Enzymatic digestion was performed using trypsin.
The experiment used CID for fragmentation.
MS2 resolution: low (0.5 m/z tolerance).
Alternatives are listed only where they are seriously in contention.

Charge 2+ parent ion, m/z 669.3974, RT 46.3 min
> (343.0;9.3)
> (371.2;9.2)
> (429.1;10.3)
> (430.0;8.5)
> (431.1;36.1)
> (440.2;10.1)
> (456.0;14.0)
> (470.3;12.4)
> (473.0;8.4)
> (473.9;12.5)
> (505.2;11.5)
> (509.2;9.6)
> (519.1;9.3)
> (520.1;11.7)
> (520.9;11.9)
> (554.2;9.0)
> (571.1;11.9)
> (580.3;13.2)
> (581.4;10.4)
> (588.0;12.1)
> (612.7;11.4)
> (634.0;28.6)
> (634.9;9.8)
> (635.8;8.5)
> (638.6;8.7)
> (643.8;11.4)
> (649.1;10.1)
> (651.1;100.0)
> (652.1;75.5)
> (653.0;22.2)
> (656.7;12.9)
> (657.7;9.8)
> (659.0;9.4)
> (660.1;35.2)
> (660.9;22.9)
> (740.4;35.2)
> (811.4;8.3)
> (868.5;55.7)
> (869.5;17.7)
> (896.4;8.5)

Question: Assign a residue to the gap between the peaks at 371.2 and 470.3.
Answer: Between the peaks lies a gap of 99.1, matching valine (V), for which the residue mass is 99.1.

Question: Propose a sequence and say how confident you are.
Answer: LVGTVGAPVQLQR
Confidence: 0.99

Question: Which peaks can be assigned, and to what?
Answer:
- b4, 371.2
- b5, 470.3
- p-H2O++, 660.1
- y6, 740.4
- y7, 811.4
- y8, 868.5
- y8 isotope, 869.5

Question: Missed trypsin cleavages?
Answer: None.

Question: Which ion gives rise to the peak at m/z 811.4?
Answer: The signal at m/z 811.4 is annotated y7: the last 7 residues (APVQLQR), charge 1+.

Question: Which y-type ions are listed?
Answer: y6, y7 and y8.